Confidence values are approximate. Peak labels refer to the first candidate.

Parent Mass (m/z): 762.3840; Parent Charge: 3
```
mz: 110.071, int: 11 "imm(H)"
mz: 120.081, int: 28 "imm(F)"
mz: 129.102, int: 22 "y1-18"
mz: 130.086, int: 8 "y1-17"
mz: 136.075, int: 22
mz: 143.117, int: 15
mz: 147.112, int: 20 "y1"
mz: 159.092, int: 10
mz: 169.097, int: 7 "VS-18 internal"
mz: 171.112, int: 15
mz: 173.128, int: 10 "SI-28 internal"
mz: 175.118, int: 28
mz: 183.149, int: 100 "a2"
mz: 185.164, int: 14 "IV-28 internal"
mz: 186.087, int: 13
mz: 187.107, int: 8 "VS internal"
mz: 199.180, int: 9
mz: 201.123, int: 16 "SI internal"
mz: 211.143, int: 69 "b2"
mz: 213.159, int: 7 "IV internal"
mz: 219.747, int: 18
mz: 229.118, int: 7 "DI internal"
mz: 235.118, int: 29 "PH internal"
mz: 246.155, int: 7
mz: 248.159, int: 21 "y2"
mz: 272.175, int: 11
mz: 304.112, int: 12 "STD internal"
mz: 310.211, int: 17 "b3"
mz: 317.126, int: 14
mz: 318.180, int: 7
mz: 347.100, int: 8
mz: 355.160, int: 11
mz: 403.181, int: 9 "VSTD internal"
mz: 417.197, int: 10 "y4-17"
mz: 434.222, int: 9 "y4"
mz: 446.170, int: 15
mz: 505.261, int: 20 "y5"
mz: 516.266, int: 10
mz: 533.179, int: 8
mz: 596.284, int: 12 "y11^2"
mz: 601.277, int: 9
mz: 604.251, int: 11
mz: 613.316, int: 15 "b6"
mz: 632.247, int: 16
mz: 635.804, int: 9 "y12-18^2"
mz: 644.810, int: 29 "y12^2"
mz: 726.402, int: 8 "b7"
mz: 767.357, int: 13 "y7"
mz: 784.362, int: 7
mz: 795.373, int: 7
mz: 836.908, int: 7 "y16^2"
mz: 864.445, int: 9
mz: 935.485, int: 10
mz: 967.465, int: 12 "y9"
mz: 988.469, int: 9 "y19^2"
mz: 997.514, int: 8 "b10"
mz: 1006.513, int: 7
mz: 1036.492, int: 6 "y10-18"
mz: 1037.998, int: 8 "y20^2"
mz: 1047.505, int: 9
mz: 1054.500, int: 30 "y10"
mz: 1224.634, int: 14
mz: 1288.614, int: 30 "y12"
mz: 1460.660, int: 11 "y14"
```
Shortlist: {"PIVSTDIVGDPHSSIFDAGETK": "99%"}
Chemical formula: C100H157N25O36
Calculated monoisotopic mass: 2284.1223 Da
Error: +3.4 ppm
Intensity explained: 67%
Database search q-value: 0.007
Residues whose order the peaks leave open: P1-I2, S4-D6, G9-D10, S14-I15, F16-D17, G19-E20

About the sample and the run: Experimental condition: organism: Homo sapiens; material: ancient dental calculus; protein fraction: insoluble (GuHCl). Protein cleavage by trypsin.